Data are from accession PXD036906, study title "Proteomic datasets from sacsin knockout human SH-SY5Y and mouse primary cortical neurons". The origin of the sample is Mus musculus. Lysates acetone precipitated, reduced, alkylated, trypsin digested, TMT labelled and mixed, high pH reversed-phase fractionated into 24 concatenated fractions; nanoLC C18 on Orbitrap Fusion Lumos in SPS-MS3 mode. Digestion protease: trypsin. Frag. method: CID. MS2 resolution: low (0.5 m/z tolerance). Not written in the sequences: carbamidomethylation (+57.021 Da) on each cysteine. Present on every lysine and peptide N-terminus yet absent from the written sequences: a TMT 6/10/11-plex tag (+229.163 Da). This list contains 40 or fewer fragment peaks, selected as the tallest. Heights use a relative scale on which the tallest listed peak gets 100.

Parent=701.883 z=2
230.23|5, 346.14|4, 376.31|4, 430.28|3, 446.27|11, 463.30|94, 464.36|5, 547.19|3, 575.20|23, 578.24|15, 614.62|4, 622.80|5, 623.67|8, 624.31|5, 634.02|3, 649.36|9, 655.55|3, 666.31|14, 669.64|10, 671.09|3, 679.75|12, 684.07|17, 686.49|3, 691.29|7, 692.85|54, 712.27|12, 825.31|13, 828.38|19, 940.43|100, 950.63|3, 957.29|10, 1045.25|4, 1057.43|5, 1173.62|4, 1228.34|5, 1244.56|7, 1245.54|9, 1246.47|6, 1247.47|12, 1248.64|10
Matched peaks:
m/z 346.14: y4²⁺
m/z 376.31: y1
m/z 446.27: b2 or y2-NH3
m/z 463.30: y2
m/z 464.36: y2 M+1
m/z 547.19: a3
m/z 575.20: b3
m/z 578.24: y3
m/z 691.29: y4
m/z 692.85: precursor-H2O²⁺
m/z 712.27: b4
m/z 825.31: b5
m/z 828.38: y5
m/z 940.43: b6
m/z 957.29: y6
Sequences that fit:
* SEEHIDSK (99%)
Modifications: only the fixed ones
Calculated monoisotopic mass: 1401.7506 Da
Bonds covered: 6 of 7
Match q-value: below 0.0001
Observed mass: 1401.751 Da
Order taken from the database: S1-E2